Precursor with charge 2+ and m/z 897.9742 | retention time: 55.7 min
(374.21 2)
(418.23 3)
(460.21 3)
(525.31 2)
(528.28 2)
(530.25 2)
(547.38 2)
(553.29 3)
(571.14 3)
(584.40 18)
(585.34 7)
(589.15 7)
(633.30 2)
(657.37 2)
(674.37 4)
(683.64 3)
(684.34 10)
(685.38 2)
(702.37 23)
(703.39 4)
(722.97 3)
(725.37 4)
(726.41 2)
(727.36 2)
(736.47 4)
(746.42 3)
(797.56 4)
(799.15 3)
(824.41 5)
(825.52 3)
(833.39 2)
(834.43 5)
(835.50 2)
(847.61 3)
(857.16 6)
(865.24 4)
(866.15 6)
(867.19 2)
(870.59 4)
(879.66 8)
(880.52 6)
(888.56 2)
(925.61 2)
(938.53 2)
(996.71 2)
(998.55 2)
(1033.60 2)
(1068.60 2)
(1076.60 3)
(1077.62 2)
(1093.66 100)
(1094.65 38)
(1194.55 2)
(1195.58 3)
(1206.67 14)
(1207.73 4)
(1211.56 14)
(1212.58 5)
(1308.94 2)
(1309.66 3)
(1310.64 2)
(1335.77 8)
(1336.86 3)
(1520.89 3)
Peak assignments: 374.21 [y3 +VQK] | 584.40 [y5 +PI] | 797.56 [y7 +NV] | 925.61 [y8 +Q] | 1093.66 [y10 +PA] | 547.38 [y10^2+] | 1206.67 [y11 +I] | 1335.77 [y12 +E] | 746.42 [y14^2+ +GV] | 460.21 [b5] | 589.15 [b6 +E] | 702.37 [b7 +I] | 998.55 [b10 +PAQ] | 1211.56 [b12 +NV] | 1520.89 [b15 +PIV] | 1076.60 [y10-NH3] | 571.14 [b6-H2O] | 684.34 [b7-H2O] | 1194.55 [b12-NH3] | 674.37 [a7] | 585.34 [y5 isotope] | 685.38 [b7-H2O isotope] | 703.39 [b7 isotope] | 1077.62 [y10-NH3 isotope] | 1094.65 [y10 isotope] | 1207.73 [y11 isotope] | 1212.58 [b12 isotope] | 1336.86 [y12 isotope]
Candidates, best first:
  GDMGVEIPAQNVPIVQK (99%)
Modified residues: none; Chemical formula: C78H131N21O25S; Calculated mass: 1793.9346 Da

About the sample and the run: The peptides come from proteins digested with trypsin. Instrument: LTQ Orbitrap Velos (fragmentation by CID). Fragment tolerance: 0.5 m/z.